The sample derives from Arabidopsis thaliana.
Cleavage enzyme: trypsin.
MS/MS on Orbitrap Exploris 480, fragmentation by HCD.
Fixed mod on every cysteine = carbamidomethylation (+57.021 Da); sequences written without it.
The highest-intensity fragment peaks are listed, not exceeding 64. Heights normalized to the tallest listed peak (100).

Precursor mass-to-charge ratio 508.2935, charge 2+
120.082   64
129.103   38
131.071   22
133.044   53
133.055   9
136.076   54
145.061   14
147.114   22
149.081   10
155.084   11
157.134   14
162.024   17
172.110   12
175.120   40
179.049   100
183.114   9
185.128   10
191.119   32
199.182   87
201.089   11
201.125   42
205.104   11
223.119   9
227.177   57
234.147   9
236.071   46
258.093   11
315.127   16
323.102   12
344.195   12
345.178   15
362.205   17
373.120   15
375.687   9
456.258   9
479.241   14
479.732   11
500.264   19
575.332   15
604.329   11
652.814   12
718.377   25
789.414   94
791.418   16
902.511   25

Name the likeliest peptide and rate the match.
LLANELQSK
Match probability: 0.99

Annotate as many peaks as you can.
y1-H2O (129.103), y1 (147.114), a2 (199.182), b2 (227.177), y2 (234.147), y3-H2O (344.195), y3-NH3 (345.178), y3 (362.205), y5 (604.329), y6 (718.377), y7 (789.414)